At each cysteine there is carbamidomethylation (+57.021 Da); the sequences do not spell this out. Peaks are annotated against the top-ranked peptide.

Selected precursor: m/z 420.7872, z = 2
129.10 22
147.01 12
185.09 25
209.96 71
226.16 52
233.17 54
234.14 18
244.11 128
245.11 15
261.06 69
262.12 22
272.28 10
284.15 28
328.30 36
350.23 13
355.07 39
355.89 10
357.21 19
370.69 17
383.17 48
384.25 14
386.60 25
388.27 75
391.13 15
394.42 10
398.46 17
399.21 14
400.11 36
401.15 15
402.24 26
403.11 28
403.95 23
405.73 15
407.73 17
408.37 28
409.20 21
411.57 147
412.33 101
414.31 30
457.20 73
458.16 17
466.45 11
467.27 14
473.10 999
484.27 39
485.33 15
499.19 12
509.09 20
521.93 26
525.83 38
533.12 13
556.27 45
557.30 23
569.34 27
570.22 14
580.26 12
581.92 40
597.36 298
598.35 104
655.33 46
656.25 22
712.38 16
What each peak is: y(2)+ +PK (244.11), b(4)+ (484.27), b(5)+ +L (597.36), y(2)-H2O+ (226.16), p-H2O++ (411.57), b(4)+ M+1 (485.33), b(5)+ M+1 (598.35)
Peptide matches:
1. RTLILPK | 0.85
Elemental formula: C39H73N11O9; Calculated mass: 839.5593 Da; Precursor mass error: +0.7 ppm; Explained intensity: 24%; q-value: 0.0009

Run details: The sample was taken from Chlamydomonas reinhardtii. Sample conditions: run type: fraction series; strain: UTEX 2337 (cell wall-less); material: whole cells; extract: nuclear extract (CelLytic PN kit); method: size exclusion fractionation (BioSep-SEC-s4000), Orbitrap Fusion; fraction: 14. Proteolytic enzyme: trypsin. Low-resolution MS/MS; allow 0.5 m/z on fragment masses.